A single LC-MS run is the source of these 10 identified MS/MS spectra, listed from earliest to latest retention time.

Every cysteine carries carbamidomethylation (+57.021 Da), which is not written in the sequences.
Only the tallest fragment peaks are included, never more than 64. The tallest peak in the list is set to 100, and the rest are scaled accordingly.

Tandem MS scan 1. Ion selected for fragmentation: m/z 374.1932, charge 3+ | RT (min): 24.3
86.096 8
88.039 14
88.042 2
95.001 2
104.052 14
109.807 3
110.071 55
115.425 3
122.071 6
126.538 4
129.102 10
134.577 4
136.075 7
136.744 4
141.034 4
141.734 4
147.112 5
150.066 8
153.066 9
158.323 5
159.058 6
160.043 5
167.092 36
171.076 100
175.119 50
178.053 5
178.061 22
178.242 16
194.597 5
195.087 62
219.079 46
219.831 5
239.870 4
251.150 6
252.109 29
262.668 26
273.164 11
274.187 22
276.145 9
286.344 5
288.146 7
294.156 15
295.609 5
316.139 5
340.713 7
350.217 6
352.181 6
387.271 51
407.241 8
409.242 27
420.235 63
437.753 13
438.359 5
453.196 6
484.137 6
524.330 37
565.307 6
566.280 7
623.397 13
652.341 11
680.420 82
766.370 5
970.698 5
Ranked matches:
- DMGHGVHLVR - confident
Explained peaks: 680.42 = y6+ | 195.09 = internal GH | 110.07 = imm H | 387.27 = y3+ | 175.12 = y1+ | 219.08 = a2+ | 524.33 = y4+ | 167.09 = internal GH-CO | 252.11 = internal GHG | 409.24 = y7++ | 262.67 = y4++ | 274.19 = y2+ | 294.16 = internal HGV | 88.04 = a1+ | 104.05 = imm M | 437.75 = y8++ | 623.40 = y5+ | 273.16 = y7+++ | 407.24 = internal GVHL | 86.10 = imm L/I | 340.71 = y6++ | 350.22 = internal VHL | 251.15 = internal HL

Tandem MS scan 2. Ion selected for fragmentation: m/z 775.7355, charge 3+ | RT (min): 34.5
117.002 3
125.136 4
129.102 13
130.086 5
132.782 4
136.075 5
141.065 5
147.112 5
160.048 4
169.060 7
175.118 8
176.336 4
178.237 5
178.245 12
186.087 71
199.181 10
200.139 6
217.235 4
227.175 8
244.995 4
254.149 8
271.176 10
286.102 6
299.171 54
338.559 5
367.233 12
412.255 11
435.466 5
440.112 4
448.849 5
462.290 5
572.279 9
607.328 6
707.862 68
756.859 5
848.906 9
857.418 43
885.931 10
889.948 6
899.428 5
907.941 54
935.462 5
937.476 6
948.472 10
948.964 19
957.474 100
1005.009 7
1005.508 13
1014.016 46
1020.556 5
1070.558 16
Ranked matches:
- ANIIVTPSDHIVTNQDEFRR - fairly confident
Explained peaks: 957.47 = y16++ | 186.09 = b2+ | 707.86 = y11++ | 907.94 = y15++ | 299.17 = b3+ | 1014.02 = y17++ | 857.42 = y14++ | 948.96 = y16-NH3++ | 1070.56 = y18++ | 1005.51 = y17-NH3++ | 412.26 = b4+ | 271.18 = a3+ | 948.47 = y16-H2O++ | 199.18 = internal II-CO | 848.91 = y14-NH3++ | 227.18 = internal II | 175.12 = y1+ | 1005.01 = y17-H2O++ | 169.06 = b2-NH3+ | 607.33 = y4+ | 899.43 = y15-NH3++ | 756.86 = y12-NH3++

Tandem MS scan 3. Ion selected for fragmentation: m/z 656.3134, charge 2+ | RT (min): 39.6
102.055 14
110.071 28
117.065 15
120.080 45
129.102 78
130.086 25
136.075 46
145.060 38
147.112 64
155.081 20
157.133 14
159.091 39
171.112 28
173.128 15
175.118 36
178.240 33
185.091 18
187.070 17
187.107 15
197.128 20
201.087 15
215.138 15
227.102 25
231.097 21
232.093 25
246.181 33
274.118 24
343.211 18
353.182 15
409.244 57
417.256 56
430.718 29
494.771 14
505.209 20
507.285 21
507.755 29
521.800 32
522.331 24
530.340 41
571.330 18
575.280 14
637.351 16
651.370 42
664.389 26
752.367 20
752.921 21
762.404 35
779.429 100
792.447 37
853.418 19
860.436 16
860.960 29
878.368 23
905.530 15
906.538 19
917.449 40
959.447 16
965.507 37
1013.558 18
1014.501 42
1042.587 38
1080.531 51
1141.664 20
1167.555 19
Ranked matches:
- SGSDWQEIYVK - confident
Explained peaks: 779.43 = y6+ | 129.10 = y1-H2O+ | 147.11 = y1+ | 409.24 = y3+ | 1080.53 = y8+ | 136.08 = imm Y | 651.37 = y5+ | 159.09 = imm W | 145.06 = b2+ | 965.51 = y7+ | 762.40 = y6-NH3+ | 246.18 = y2+ | 130.09 = y1-NH3+ | 232.09 = b3+ | 522.33 = y4+ | 117.07 = a2+ | 575.28 = y9-H2O++ | 102.06 = imm E

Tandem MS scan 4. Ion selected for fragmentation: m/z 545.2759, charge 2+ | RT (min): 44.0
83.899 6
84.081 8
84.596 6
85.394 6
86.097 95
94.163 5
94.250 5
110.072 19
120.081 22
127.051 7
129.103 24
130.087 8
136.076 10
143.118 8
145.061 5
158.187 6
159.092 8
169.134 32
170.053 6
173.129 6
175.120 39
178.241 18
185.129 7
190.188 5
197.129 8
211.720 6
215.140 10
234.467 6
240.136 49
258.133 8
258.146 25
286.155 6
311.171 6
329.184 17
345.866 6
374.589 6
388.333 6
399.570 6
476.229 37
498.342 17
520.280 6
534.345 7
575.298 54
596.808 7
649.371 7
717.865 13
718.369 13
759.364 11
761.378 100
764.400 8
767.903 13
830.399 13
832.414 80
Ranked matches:
- GSIAWVWDR - confident
Explained peaks: 761.38 = y5+ | 86.10 = imm L/I | 832.41 = y6+ | 575.30 = y4+ | 240.14 = b3-H2O+ | 175.12 = y1+ | 476.23 = y3+ | 258.15 = b3+ | 329.18 = b4+ | 159.09 = imm W | 185.13 = internal IA | 127.05 = b2-H2O+ | 311.17 = b4-H2O+ | 286.16 = internal WV | 145.06 = b2+

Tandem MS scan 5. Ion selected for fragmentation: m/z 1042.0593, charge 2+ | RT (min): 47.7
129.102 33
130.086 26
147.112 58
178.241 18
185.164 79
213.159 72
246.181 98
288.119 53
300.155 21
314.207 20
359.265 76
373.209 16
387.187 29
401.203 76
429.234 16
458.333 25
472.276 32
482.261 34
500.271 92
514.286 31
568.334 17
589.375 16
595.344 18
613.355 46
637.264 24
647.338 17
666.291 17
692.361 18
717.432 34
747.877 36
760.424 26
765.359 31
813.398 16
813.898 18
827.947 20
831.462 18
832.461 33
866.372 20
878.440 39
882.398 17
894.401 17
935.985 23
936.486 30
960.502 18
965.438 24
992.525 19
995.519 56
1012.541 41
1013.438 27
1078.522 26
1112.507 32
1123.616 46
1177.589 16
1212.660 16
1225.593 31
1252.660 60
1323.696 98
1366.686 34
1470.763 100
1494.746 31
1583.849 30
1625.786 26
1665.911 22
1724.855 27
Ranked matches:
- VLTDALFAEKYDQMVIVK - confident
Explained peaks: 1470.76 = y12+ | 1323.70 = y11+ | 246.18 = y2+ | 500.27 = b5+ | 185.16 = a2+ | 359.27 = y3+ | 401.20 = internal LTDA | 213.16 = b2+ | 1252.66 = y10+ | 147.11 = y1+ | 995.52 = y8+ | 288.12 = internal TDA | 613.36 = b6+ | 1123.62 = y9+ | 747.88 = b13++ | 482.26 = b5-H2O+ | 717.43 = y6+ | 1366.69 = b12+ | 832.46 = y7+ | 129.10 = y1-H2O+ | 472.28 = a5+ | 1494.75 = b13+ | 936.49 = y16++ M+1 | 1583.85 = y13+ | 1724.86 = b15+ | 130.09 = y1-NH3+ | 1625.79 = b14+ | 760.42 = b7+ | 458.33 = y4+ | 935.99 = y16++ | 300.16 = internal DAL | 827.95 = y14++ | 314.21 = b3+ | 992.53 = y17++ | 831.46 = b8+ | 813.90 = b14++ M+1 | 595.34 = b6-H2O+ | 960.50 = b9+ | 589.38 = y5+ | 813.40 = b14++ | 429.23 = b4+

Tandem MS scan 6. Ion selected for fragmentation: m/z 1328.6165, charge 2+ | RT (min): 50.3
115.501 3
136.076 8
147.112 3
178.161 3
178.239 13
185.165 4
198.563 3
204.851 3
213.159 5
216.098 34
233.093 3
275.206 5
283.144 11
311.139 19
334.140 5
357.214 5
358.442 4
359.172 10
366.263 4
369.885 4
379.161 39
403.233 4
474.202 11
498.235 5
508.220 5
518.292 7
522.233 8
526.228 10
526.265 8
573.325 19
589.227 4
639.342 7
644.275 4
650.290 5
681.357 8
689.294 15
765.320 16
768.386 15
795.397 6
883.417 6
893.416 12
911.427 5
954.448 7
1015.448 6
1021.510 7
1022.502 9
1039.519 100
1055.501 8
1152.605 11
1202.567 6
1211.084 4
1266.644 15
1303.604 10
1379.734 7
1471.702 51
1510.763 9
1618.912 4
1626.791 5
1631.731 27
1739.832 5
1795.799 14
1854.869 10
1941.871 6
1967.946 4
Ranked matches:
- SQYFYIDNDMINIPFNYQDKK - confident
Explained peaks: 1039.52 = y8+ | 379.16 = b3+ | 216.10 = b2+ | 311.14 = internal YF | 765.32 = internal PFNYQD | 1266.64 = y10+ | 689.29 = b5+ | 1152.61 = y9+ | 283.14 = internal YF-CO | 474.20 = internal YFY | 1854.87 = y15+ | 526.23 = b4+ | 359.17 = internal MIN | 1022.50 = y8-NH3+ | 1510.76 = y12+ | 681.36 = y5+ | 522.23 = internal PFNY | 136.08 = imm Y | 1021.51 = y8-H2O+ | 518.29 = y4+ | 1379.73 = y11+ | 795.40 = y6+ | 508.22 = b4-H2O+ | 1739.83 = y14+ | 498.24 = a4+ | 275.21 = y2+ | 650.29 = internal PFNYQ | 1967.95 = y16+ | 147.11 = y1+

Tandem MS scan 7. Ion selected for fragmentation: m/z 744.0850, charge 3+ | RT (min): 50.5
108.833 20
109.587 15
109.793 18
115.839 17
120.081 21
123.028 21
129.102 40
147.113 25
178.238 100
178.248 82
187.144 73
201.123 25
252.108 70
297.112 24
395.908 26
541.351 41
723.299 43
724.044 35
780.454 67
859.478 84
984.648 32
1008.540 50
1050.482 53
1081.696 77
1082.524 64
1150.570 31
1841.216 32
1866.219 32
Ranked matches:
- NHENVELVDVPKELLALGLK - fairly confident
Explained peaks: 1081.70 = y10+ | 252.11 = b2+ | 1050.48 = b9+ | 723.30 = b6+ | 541.35 = y10++ | 129.10 = y1-H2O+ | 984.65 = y9+ | 147.11 = y1+

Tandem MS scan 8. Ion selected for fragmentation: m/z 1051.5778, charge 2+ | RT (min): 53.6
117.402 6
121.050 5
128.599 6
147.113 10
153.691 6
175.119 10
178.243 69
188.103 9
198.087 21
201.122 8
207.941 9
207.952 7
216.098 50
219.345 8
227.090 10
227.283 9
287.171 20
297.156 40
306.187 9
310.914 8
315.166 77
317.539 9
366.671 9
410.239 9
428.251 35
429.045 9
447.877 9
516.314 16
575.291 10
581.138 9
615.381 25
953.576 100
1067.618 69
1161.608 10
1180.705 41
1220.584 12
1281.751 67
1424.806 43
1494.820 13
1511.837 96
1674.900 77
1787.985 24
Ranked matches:
- NTVLYSETINPQIIEVLR - fairly confident
Explained peaks: 1511.84 = y13+ | 315.17 = b3+ | 1674.90 = y14+ | 216.10 = b2+ | 1424.81 = y12+ | 297.16 = b3-H2O+ | 428.25 = b4+ | 1787.99 = y15+ | 198.09 = b2-H2O+ | 287.17 = a3+ | 516.31 = y4+ | 1494.82 = y13-NH3+ | 175.12 = y1+ | 188.10 = a2+ | 410.24 = b4-H2O+ | 201.12 = internal TV

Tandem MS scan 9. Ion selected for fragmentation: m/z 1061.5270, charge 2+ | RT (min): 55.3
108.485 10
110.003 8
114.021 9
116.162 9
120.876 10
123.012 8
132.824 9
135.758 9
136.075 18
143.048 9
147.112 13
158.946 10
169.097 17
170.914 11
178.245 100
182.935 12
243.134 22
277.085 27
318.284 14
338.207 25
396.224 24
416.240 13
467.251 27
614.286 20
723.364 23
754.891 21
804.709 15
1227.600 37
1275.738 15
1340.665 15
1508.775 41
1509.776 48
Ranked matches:
- (-17.03)-QLIEM(+15.99)PALNYQVVNEYAK - fairly confident
Explained peaks: 1509.78 = y13+ M+1 | 1508.78 = y13+ | 1227.60 = y10+ | 467.25 = b4+ | 338.21 = b3+ | 396.22 = internal PALN | 723.36 = y6+ | 754.89 = y13++ | 614.29 = b5+ | 136.08 = imm Y | 1340.67 = y11+ | 147.11 = y1+

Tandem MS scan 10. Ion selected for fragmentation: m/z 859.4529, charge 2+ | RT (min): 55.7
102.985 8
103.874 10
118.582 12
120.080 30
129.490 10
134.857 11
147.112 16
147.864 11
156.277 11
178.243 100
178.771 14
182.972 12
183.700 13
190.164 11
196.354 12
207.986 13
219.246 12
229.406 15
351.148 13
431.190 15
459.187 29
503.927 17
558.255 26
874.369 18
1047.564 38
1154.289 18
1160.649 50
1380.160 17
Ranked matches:
- (-17.03)-QAEFVISSTVGEQVIK - fairly confident
Explained peaks: 1160.65 = y11+ | 1047.56 = y10+ | 120.08 = imm F | 459.19 = b4+ | 558.26 = b5+ | 147.11 = y1+ | 431.19 = a4+

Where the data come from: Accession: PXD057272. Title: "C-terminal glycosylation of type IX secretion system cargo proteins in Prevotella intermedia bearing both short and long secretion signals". Sample organism: Prevotella intermedia ATCC 25611 = DSM 20706. Conditions of this sample: strain: ATCC 25611; medium: brain-heart infusion and tryptic soy broth with hemin, vitamin K and cysteine; time: 24 h growth. Proteins were proteolysed with trypsin. Instrument used: Orbitrap Fusion Lumos. Fragmentation used: HCD.